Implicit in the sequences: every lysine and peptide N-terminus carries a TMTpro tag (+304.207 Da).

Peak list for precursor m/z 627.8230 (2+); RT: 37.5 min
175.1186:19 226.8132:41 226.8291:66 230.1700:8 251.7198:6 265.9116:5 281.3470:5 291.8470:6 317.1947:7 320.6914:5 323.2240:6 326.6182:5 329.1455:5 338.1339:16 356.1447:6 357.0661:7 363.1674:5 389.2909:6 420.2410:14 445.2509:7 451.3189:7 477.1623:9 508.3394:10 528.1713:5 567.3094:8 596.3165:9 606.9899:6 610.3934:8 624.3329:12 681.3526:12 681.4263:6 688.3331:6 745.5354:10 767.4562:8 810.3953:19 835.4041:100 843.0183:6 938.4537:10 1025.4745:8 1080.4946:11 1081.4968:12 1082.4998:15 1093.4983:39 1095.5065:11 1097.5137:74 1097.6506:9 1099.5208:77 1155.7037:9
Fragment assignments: 175.1186 [y1]; 317.1947 [y3]; 329.1455 [internal EQA]; 420.2410 [b1]; 445.2509 [y4]; 567.3094 [b2]; 624.3329 [b3]; 681.3526 [b4]; 688.3331 [y7]; 810.3953 [b5]; 835.4041 [y8]; 938.4537 [b6]
Sequences that fit:
* N[+0.9840]FGGEQAAR - very high, 99%
Modifications: deamidation on N1 | Formula: C47[13C]7H84N14[15N]2O18 | Error: -0.8 ppm | Explained intensity: 29% | Cleavages seen: 7 of 8 | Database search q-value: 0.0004

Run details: The digestion used trypsin. Instrument = Orbitrap Fusion Lumos.